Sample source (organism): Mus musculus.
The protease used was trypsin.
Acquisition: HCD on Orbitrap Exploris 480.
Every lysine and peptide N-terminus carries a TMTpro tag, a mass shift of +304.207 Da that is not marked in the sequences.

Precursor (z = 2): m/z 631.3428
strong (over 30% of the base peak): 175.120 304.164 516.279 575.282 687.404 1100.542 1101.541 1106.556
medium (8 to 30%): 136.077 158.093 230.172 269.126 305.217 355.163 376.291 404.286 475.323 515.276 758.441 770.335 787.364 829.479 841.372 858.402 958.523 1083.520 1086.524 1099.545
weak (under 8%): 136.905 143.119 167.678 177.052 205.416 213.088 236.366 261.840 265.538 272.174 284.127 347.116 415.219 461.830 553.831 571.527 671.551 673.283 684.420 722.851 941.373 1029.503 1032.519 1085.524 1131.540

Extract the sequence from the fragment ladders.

The precursor ion at m/z 631.3428 carries charge 2+, so its neutral mass is 1260.671 Da.

y ladder, read from the C-terminal end, beginning with water plus a proton (19.018):
y1 175.120: +156.102 = R
y2 304.164: +129.044 = E
y(n) 575.282: +271.118 = a gap that may be D + R (this step gives no order)
y(n) 787.364: +212.082 = a gap that may be D + P (this step gives no order)
y(n) 858.402: +71.038 = A
End of the y ladder to MH+: 403.28 = V with the terminal +304.21

b series, read from the N-terminus, starting from a proton (1.007):
b1 404.286: +403.279 = V with the terminal +304.21
b2 475.323: +71.037 = A
b4 687.404: +212.081 = a gap that may be D + P (this step gives no order)
b5 758.441: +71.037 = A
b6 829.479: +71.038 = A
b7 958.523: +129.044 = E
What remains between the final b ion and the whole peptide (MH+, less water)? 285.14 = a gap that may be E + R, or V + W (this step gives no order)

That gives VA<gap 212.081>AAEER; these steps do not settle the rest.

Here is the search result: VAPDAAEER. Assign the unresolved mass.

Gap 212.081 -> PD (212.080)
Total: 1260.663 Da calculated, 1260.671 Da from the precursor.

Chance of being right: 99%
Fragment assignments: y1 at 175.120 | y2 at 304.164 | y5 at 575.282 | y7 at 787.364 | y8 at 858.402 | b1 at 404.286 | b2 at 475.323 | b4 at 687.404 | b5 at 758.441 | b6 at 829.479 | b7 at 958.523 | y1-NH3 at 158.093 | y6-NH3 at 673.283 | y7-NH3 at 770.335 | y8-NH3 at 841.372 | a1 at 376.291 | int. PD at 213.088 | int. APD at 284.127 | int. APDA at 355.163 | cleaved tag at 305.217